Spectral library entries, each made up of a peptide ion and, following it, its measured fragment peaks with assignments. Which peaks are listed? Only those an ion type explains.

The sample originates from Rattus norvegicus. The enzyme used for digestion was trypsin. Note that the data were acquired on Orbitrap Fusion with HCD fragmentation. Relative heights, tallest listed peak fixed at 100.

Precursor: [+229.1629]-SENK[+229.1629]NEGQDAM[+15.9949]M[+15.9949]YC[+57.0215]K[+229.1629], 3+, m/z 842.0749
230.17; 100 "tag ion"
317.20; 9 "b1"
376.28; 21 "y1"
418.25; 9 "a2"
446.25; 13 "b2"
516.30; 8 "b5^2"
532.29; 7 "a3"
536.31; 20 "y2"
560.29; 6 "b3"
580.82; 19 "b6^2"
609.33; 8 "b7^2"
673.36; 13 "b8^2"
699.37; 17 "y3"
730.87; 83 "b9^2"
766.39; 18 "b10^2"
782.41; 17 "y4-CH4SO"
1460.74; 6 "b9"
Certainty: 99%

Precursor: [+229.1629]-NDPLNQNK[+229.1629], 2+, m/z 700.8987
230.17; 100 "tag ion"
316.22; 5 "a1"
344.21; 19 "b1"
376.28; 12 "y1"
459.24; 50 "b2"
490.32; 8 "y2"
556.29; 3 "b3"
618.38; 4 "y3"
641.38; 3 "a4"
669.38; 4 "b4"
715.40; 3 "y4-NH3"
732.42; 6 "y4"
942.56; 9 "y6"
Certainty: 99%